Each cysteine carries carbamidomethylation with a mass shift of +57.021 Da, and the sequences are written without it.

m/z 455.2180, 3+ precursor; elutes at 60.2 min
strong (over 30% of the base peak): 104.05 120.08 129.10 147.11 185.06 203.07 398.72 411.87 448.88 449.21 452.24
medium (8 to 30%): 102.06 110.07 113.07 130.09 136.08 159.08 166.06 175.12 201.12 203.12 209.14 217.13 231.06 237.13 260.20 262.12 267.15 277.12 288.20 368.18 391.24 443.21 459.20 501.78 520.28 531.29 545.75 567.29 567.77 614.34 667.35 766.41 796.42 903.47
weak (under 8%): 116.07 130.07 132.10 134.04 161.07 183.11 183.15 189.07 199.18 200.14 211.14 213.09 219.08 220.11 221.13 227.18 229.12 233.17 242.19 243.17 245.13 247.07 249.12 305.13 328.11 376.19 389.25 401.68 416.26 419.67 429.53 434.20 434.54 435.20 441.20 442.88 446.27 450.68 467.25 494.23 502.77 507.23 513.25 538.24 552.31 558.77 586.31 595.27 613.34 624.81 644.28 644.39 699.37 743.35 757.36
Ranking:
1. DDMVHVFEMIK (near certain, 99%)
Modified residues: none; Formula: C60H94N14O18S2; Precursor mass error: +0.7 ppm; Share of listed intensity explained: 54%; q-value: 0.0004; Protein: N-acetyltransferase domain-containing protein (PSYICH_LOCUS9070, A0A9P0GGN0); Protein positions: 15-25; Taxon: Psylliodes chrysocephalus; Order not fixed by the main ion series: none
Matched peaks: y(1) = 147.11; y(2) = 260.20; y(3) = 391.24; y(4) = 520.28; y(5) = 667.35; y(6) = 766.41; y(7) = 903.47; y(7)++ = 452.24; y(8)++ = 501.78; y(9)++ = 567.29; y(10)++ = 624.81; b(2) = 231.06; y(1)-H2O = 129.10; y(1)-NH3 = 130.09; y(2)-H2O = 242.19; a(2) = 203.07; p-H2O+++ = 449.21; int VH-CO = 209.14; int DM-CO = 219.08; int VH = 237.13; int DM = 247.07; int FE-CO = 249.12; int FE = 277.12; int MVH = 368.18; int VFE = 376.19; int MVHV = 467.25; int VFEM = 507.23; int HVFE = 513.25; immonium E = 102.06; immonium M = 104.05; immonium H = 110.07; immonium F = 120.08

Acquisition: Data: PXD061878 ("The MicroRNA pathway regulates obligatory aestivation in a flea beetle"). Species sampled: Psylliodes chrysocephalus. Sample conditions: material: whole body, adult females (pool of 4). The peptides come from proteins digested with trypsin. MS/MS on Q Exactive, fragmentation by HCD.